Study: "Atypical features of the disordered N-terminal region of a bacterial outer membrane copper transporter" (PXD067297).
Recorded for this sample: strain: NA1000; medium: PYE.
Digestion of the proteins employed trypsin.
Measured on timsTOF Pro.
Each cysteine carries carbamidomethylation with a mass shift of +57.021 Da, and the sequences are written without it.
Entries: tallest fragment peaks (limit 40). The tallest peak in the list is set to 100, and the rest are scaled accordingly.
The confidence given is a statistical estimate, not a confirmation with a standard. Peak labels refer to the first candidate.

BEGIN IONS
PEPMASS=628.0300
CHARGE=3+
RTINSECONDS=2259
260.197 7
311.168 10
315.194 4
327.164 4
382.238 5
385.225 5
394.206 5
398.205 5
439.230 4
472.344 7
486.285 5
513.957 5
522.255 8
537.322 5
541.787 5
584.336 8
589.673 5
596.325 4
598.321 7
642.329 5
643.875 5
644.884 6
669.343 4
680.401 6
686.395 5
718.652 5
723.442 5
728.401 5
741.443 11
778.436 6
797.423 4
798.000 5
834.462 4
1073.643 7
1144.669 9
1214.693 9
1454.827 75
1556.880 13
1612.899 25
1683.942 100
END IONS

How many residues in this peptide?
Peptide length = 20 residues.

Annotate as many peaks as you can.
260.197	y2
311.168	int. PAAA
327.164	int. AGTP
398.205	int. KPGD
439.230	int. PAAAAG
472.344	y4
537.322	y10++
643.875	y13++
723.442	y7-H2O
741.443	y7
778.436	y16++
1073.643	y10
1144.669	y11
1454.827	y15
1612.899	y17
1683.942	y18

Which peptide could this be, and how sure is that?
VVAGTPAAAAGFKPGDVILK (confidence 99%)

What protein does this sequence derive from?
Metalloprotease MmpA (mmpA, Q9A710), residues 153 to 172.

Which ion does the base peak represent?
m/z 1683.942: y18, the last 18 residues (AGTPAAAAGFKPGDVILK), charge 1+.

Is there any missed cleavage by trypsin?
No site was missed.

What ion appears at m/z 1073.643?
The peak at m/z 1073.643 is the ion y10, which here means the last 10 residues (GFKPGDVILK), charge 1+.